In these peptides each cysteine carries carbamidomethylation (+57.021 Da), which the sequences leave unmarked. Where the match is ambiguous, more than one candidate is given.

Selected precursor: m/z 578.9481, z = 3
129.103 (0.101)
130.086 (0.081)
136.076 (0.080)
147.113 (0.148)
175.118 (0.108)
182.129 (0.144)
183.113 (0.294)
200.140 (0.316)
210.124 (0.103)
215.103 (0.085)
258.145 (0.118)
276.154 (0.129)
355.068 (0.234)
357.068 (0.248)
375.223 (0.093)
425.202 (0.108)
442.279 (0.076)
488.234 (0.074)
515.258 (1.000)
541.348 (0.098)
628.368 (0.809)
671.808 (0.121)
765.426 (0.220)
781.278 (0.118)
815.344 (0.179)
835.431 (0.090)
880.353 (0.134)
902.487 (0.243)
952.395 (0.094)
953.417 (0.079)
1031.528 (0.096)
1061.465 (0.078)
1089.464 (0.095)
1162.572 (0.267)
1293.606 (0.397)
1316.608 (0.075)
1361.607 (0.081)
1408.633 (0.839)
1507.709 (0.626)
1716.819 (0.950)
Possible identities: {"QVVDMMEHHPGVVEK": "confident, 99%"}
Mods: none | Precursor error: -0.3 ppm | Share of listed intensity explained: 57% | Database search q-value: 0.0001 | Protein match: Serine protease K12H4.7 (LOC113496074, A0A7E5VRR0) | Organism: Trichoplusia ni | Order taken from the database: Q1-V2, P10-V12
Fragment annotation:
  1408.63 y12
  628.37 y6
  1507.71 y13
  1293.61 y11
  200.14 a2
  1162.57 y10
  902.49 y8
  765.43 y7
  815.34 b7-H2O
  147.11 y1
  276.15 y2
  671.81 b12-H2O++
  258.15 y2-H2O
  425.20 b4-NH3
  210.12 b2-H2O
  129.10 y1-H2O
  1031.53 y9
  1089.46 b9-H2O
  952.40 b8-H2O
  375.22 y3
  215.10 int(VD)
  130.09 y1-NH3

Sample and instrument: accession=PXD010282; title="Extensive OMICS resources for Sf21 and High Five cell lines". Organisms in this study: Spodoptera frugiperda and Trichoplusia ni. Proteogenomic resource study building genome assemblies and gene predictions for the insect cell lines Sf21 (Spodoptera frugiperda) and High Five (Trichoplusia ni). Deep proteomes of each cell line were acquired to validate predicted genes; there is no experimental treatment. Conditions of this sample: strain: High Five; material: cells; extract: tryptic peptides, high pH reversed-phase prefractionated; method: MaxQuant Andromeda peak list, HCD FTMS. Enzyme used for proteolysis: trypsin. Fragments with a clear isotope pattern were recalculated as singly charged ions.